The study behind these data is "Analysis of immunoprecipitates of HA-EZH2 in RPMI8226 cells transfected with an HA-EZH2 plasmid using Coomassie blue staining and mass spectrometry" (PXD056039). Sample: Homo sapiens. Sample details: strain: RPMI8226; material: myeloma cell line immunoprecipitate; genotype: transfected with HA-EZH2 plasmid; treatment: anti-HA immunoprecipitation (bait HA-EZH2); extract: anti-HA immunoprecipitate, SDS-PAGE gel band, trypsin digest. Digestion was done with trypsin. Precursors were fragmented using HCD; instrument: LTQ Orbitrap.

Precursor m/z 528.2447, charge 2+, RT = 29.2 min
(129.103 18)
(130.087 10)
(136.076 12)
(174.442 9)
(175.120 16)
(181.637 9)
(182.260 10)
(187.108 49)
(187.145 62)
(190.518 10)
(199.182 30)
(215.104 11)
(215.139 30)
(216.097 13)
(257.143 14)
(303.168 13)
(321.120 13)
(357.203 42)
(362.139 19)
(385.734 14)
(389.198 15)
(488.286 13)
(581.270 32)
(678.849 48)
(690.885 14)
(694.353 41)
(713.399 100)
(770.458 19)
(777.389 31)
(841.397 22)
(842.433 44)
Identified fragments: 175.120 (y1 +R), 581.270 (y4 +ENY), 694.353 (y5 +L), 841.397 (y6 +M(ox)), 215.104 (b2 +DV), 362.139 (b3 +M(ox)), 777.389 (y6-CH4SO), 187.108 (a2), 136.076 (Imm-Y)
First choice: DVM(ox)LENYR
Confidence: 0.99
Chemical formula: C44H70N12O16S; Calculated monoisotopic mass: 1054.4753 Da; Precursor mass error: -0.5 ppm; Explained intensity: 30%; Bonds covered: 4 of 7; Order not fixed by the main ion series: D1-V2, E5-Y7